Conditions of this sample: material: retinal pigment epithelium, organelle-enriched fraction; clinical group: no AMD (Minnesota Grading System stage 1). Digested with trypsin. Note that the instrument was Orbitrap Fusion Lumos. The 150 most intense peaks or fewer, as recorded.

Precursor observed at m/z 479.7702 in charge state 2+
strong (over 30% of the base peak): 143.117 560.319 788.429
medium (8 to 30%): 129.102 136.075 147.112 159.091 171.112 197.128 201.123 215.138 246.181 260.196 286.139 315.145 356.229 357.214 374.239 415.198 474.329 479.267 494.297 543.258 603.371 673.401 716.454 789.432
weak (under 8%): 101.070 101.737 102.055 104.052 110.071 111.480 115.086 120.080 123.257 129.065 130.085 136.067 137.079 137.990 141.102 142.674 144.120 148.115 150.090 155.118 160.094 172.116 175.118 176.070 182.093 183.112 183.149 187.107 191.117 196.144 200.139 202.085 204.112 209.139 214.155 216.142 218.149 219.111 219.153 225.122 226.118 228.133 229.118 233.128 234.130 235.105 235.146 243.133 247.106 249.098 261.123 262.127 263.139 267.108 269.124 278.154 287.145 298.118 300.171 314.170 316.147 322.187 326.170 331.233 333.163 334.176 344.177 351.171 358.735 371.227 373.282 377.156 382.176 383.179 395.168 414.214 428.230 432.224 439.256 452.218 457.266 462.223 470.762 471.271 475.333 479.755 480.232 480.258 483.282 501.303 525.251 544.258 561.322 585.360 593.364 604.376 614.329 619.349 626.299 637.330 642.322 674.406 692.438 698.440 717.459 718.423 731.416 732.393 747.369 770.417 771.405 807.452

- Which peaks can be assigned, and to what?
  * 147.112 = y1 +K
* 260.196 = y2 +L
* 731.416 = y6
* 788.429 = y7 +G
* 171.112 = b2 +LG
* 228.133 = b3 +G
* 414.214 = b4 +W
* 129.102 = y1-H2O
* 130.085 = y1-NH3
* 770.417 = y7-H2O
* 771.405 = y7-NH3
* 143.117 = a2
* 200.139 = a3
* 470.762 = p-H2O²⁺
* 286.139 = int(TSP)
* 159.091 = W immonium
* 144.120 = a2 isotope
* 148.115 = y1 isotope
* 160.094 = W immonium isotope
* 172.116 = b2 isotope
* 287.145 = int(TSP) isotope
* 789.432 = y7 isotope

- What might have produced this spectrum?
  LGGWTSPLK (confidence 85%); something else (confidence 15%)

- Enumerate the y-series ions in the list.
  y1, y2, y6 and y7.

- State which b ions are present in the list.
  b2, b3 and b4.

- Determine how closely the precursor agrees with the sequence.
  The calculated m/z is 479.7715, so the error is -2.6 ppm.